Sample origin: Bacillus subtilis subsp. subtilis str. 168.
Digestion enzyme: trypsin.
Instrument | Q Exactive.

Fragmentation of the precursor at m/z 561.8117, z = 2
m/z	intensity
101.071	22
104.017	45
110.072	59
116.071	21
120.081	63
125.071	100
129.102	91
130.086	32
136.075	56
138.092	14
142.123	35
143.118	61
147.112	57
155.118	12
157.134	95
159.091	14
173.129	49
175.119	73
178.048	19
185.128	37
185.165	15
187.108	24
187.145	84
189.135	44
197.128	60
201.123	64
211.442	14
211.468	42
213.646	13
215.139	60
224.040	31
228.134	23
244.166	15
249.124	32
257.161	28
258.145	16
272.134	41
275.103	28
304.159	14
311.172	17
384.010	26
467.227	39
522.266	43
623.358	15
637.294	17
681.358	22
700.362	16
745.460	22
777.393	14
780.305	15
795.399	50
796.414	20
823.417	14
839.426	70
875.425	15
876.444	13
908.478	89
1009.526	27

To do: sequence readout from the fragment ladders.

Precursor m/z 561.8117 at 2+ works out to 1121.609 Da neutral mass.

Here is the y series, read from the C-terminus and starting from water plus a proton (19.018):
y1 175.119: +156.101 = R
y2 304.159: +129.040 = E
y3 467.227: +163.068 = Y
y5 681.358: +214.131 = possibly L/I + T (order not shown)
y6 795.399: +114.041 = N
y7 908.478: +113.079 = L/I
y8 1009.526: +101.048 = T
From: last y ion; to: whole peptide (MH+); difference: 113.09 = L/I

These steps get as far as LTLN[gap 214.131]YER, leaving the gaps open. Mass does not tell L from I, so L stands for either.

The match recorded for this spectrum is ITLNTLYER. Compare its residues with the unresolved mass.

TL accounts for the 214.131 gap (calc. 214.132).
Whole peptide: calculated 1121.608 Da, measured 1121.609.

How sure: almost certain, 99%
Fragment assignments: imm. Y 136.075 | y1 175.119 | a2 187.145 | b2-H2O 197.128 | b2 215.139 | y2 304.159 | y3 467.227 | y5 681.358 | y6-H2O 777.393 | y6 795.399 | y7 908.478 | y8 1009.526